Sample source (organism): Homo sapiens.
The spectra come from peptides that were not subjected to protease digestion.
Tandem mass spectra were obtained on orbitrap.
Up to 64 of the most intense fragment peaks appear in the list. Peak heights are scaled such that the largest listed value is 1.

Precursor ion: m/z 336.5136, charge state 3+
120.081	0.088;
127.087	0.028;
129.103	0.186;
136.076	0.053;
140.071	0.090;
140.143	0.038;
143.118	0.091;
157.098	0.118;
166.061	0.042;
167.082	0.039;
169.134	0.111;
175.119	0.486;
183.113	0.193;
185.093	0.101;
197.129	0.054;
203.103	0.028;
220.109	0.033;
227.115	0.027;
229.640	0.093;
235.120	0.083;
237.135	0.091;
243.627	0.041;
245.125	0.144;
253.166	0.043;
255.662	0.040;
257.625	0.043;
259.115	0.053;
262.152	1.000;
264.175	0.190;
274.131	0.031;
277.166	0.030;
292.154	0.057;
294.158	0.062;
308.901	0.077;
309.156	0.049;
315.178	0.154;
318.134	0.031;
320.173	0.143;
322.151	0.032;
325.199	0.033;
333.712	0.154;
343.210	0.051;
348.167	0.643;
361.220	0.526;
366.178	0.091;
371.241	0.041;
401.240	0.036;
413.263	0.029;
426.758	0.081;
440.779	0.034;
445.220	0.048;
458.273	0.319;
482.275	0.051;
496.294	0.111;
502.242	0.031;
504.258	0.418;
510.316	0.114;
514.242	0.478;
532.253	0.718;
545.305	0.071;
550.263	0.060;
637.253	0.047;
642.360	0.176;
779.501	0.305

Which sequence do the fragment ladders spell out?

The uncharged mass of the precursor at m/z 336.5136 (3+) is 1006.519 Da.

Starting from water plus a proton (19.018), the y series reads from the C-terminus:
y1 175.119: +156.101 = R
y2 262.152: +87.033 = S
y3 361.220: +99.068 = V
y4 458.273: +97.053 = P
y5 545.305: +87.032 = S
y6 642.360: +97.055 = P
Final y -> MH+: 365.17 = a gap (residues unknown)

Reading the b ions from the N-terminus, with a proton (1.007) as the start:
b(n) 366.178: +365.171 = a gap (residues unknown)
b(n) 550.263: +184.085 = a gap consistent with P + S

Putting the steps together: <gap 365.171>PSPVSR. This is not a full sequence.

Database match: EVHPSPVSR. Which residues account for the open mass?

EVH weighs 365.170, for the gap of 365.171.
Calculated mass 1006.520 Da; observed 1006.519 Da.

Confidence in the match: 99%
Ion assignments: 157.098 [int(PS-CO)], 167.082 [int(PS-H2O)], 169.134 [int(PV-CO)], 175.119 [y1], 185.093 [int(PS)], 197.129 [int(PV)], 229.640 [y4²⁺], 235.120 [int(HP)], 237.135 [int(VH)], 245.125 [y2-NH3], 262.152 [y2], 322.151 [int(HPS)], 343.210 [y3-H2O], 348.167 [b3-H2O], 361.220 [y3], 366.178 [b3], 445.220 [b4-H2O], 458.273 [y4], 532.253 [b5-H2O], 545.305 [y5], 550.263 [b5], 642.360 [y6]